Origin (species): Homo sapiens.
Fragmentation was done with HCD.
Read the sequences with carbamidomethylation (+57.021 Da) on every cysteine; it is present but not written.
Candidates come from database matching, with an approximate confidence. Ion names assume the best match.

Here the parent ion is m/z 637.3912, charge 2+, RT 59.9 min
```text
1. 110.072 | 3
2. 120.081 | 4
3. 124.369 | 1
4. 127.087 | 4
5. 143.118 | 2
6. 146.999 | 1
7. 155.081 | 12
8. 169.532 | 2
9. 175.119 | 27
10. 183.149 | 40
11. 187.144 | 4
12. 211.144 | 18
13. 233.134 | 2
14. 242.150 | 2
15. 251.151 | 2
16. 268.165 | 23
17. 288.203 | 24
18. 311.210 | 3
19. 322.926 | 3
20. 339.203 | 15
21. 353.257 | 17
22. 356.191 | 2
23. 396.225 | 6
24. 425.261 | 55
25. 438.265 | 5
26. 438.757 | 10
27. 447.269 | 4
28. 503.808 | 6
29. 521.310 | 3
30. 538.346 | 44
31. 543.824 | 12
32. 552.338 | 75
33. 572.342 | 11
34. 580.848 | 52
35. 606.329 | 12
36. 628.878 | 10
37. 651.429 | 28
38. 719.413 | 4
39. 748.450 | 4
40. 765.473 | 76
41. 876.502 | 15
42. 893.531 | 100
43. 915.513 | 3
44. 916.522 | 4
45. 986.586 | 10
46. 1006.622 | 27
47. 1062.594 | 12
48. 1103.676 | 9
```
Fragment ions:
| m/z | ion |
|---|---|
| 893.53 | y7+ |
| 765.47 | y6+ |
| 552.34 | y9++ |
| 425.26 | y3+ |
| 580.85 | y10++ |
| 538.35 | y4+ |
| 183.15 | PL-CO internal |
| 651.43 | y5+ |
| 1006.62 | y8+ |
| 175.12 | y1+ |
| 288.20 | y2+ |
| 268.17 | b3+ |
| 211.14 | PL internal |
| 339.20 | PLQ internal |
| 876.50 | y7-NH3+ |
| 155.08 | GP internal |
| 543.82 | y9-NH3++ |
| 606.33 | b6-NH3+ |
| 628.88 | prec-NH3++ |
| 438.76 | y7-NH3++ |
| 986.59 | b9+ |
| 1103.68 | y9+ |
| 396.23 | GPLQ internal |
| 503.81 | y8++ |
| 719.41 | b7-NH3+ |
| 748.45 | y6-NH3+ |
| 447.27 | y7++ |
| 127.09 | GP-CO internal |
| 110.07 | imm H |
| 356.19 | LQN internal |
| 251.15 | LH internal |
| 242.15 | LQ internal |
| 143.12 | a2+ |
Interpretation: LGPLQNLLHIR (confidence 0.99)
Modified residues: none
Formula: C58H100N18O14
Monoisotopic mass: 1272.7666 Da
Explained intensity: 91%
Bond coverage: 10 of 10